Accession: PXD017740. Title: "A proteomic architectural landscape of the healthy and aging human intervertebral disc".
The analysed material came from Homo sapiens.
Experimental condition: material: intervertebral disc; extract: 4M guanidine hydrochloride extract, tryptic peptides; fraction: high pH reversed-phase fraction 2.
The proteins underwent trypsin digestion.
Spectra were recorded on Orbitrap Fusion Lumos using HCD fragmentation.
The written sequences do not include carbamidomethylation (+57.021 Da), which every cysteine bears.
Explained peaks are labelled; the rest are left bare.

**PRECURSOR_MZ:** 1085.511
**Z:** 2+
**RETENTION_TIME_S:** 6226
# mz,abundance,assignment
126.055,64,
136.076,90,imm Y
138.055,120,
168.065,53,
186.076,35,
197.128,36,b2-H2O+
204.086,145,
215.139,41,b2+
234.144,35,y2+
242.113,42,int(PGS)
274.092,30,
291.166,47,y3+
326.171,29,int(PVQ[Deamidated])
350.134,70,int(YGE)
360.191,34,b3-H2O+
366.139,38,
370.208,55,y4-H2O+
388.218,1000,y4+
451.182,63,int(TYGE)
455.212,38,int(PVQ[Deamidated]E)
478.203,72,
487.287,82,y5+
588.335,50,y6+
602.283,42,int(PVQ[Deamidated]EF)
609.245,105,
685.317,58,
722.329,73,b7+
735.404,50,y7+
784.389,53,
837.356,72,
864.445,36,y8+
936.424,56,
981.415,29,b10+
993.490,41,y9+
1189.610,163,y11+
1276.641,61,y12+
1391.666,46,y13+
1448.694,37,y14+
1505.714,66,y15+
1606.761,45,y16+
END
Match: ITYGETGGN[Deamidated]SPVQ[Deamidated]EFTVPGSK (99%)
Modifications: deamidation on N9 and deamidation on Q13; Molecular formula: C95H144N22O36; Calculated monoisotopic mass: 2169.0114 Da; Share of listed intensity explained: 73%; Cleavages seen: 15 of 20; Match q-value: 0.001; From protein: Fibronectin (FN1, P02751); Residues: 1571-1591